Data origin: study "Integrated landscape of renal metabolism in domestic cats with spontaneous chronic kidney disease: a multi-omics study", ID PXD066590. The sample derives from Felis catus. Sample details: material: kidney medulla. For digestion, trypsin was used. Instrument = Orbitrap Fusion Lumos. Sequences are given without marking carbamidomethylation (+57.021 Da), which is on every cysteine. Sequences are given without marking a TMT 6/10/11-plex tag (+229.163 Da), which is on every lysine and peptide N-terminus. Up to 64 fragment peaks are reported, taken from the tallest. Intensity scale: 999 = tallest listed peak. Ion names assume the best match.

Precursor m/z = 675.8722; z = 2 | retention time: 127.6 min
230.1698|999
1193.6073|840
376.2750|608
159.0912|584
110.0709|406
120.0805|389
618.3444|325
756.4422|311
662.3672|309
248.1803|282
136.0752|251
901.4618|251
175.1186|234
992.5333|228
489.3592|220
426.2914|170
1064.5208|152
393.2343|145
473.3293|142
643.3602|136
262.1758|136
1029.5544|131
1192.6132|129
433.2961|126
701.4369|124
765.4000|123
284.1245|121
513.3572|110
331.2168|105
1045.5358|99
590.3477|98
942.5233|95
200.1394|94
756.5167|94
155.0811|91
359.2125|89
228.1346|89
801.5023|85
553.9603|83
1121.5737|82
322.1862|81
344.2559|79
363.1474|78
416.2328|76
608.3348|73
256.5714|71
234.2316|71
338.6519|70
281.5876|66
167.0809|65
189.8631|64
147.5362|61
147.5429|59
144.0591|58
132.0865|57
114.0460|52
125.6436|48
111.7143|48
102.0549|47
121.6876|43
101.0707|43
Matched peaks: y1 at 175.1186; y2 at 322.1862; y6 at 765.4000; y8 at 992.5333; b1 at 359.2125; b4 at 643.3602; b5 at 756.4422; b6 at 942.5233; b7 at 1029.5544; a1 at 331.2168; imm E at 102.0549; imm F at 120.0805; imm W at 159.0912; cleaved tag at 230.1698
What it could be: {"ELNGLWSFR": 0.99}
Mods: only the fixed ones
Elemental formula: C60[13C]4H96N15[15N]O16
Calculated mass: 1349.7295 Da
Matched intensity: 34%
Cleavages seen: 7 of 8
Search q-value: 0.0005
Protein: Beta-glucuronidase (GUSB, O97524)
Taxon: Felis catus
Precursor neutral mass: 1349.730 Da